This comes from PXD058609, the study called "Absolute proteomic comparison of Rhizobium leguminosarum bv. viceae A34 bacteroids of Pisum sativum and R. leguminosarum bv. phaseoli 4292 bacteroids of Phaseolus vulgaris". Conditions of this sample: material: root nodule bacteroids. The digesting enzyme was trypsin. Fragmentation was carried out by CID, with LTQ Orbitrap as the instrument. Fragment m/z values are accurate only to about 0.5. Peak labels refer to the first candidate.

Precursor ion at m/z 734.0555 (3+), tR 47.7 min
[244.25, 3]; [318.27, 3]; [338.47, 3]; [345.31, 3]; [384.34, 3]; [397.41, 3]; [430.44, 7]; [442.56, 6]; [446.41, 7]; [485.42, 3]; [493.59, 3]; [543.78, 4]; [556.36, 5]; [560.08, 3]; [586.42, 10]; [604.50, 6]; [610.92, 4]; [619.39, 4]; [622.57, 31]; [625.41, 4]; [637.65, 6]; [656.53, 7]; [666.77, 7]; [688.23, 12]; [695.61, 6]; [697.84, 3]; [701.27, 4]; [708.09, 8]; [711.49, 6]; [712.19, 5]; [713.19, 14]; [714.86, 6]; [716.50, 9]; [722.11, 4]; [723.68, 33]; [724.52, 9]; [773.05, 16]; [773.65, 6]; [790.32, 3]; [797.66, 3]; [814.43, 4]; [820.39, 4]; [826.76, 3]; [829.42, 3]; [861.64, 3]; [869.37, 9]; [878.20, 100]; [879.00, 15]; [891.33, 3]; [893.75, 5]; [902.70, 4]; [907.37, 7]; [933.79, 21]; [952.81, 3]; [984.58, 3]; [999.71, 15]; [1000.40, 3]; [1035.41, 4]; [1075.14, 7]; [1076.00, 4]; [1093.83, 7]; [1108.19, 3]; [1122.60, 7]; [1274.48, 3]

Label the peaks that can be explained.
b3 at 318.27; y3 at 345.31; y4 at 442.56; b4 at 446.41; y18-H2O+++ at 622.57; y12++ at 637.65; y13++ at 688.23; y14++ at 723.68; b15++ or y15++ at 773.05; b8 at 826.76; y17-H2O++ at 869.37; y17++ at 878.20; y19++ at 999.71

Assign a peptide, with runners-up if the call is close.
TTDQPLVATHSNAHALTPVAR [99%]

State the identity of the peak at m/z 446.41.
The peak at m/z 446.41 is b4: the first 4 residues (TTDQ), charge 1+.

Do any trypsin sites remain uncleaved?
Missed sites: 0.

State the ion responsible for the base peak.
The ion observed at m/z 878.20 is y17++. It represents the last 17 residues (PLVATHSNAHALTPVAR), charge 2+.